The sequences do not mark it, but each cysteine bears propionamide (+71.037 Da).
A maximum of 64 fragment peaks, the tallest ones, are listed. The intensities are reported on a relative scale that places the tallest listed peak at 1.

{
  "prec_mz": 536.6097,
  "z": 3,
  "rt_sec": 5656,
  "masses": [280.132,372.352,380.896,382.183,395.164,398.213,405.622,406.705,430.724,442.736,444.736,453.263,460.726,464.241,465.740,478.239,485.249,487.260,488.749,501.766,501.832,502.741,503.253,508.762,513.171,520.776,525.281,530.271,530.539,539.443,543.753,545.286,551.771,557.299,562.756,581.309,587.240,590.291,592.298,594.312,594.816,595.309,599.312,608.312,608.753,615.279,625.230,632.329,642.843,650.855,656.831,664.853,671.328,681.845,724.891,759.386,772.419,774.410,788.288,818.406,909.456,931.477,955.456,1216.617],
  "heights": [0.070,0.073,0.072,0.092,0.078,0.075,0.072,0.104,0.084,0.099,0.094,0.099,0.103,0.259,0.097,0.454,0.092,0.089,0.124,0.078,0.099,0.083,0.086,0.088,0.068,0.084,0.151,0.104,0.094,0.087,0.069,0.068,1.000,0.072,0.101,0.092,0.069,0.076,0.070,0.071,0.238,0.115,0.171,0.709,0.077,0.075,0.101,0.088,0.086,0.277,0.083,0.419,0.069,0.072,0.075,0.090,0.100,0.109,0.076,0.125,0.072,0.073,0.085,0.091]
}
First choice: VDDKVNFHFILFN (confident)
Modified residues: none; Formula: C77H110N18O20; Mass error: -4.4 ppm; Explained intensity: 39%; Cleavages seen: 7 of 12; Species: Homo sapiens
Fragment ions: b9^2 = 551.77, b10^2 = 608.31, b8^2 = 478.24, b11^2 = 664.85, b10-H2O^2 = 599.31, b7 = 818.41, b8 = 955.46, b5 = 557.30, y2 = 280.13, b6 = 671.33, int FHFI = 545.29

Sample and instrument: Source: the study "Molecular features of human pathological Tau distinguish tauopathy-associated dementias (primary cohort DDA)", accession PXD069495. Taxon: Homo sapiens. Recorded for this sample: material: cerebral cortex; clinical group: chronic traumatic encephalopathy; extract: sarkosyl-insoluble fraction. Protein digestion was performed with trypsin. Run on timsTOF Pro.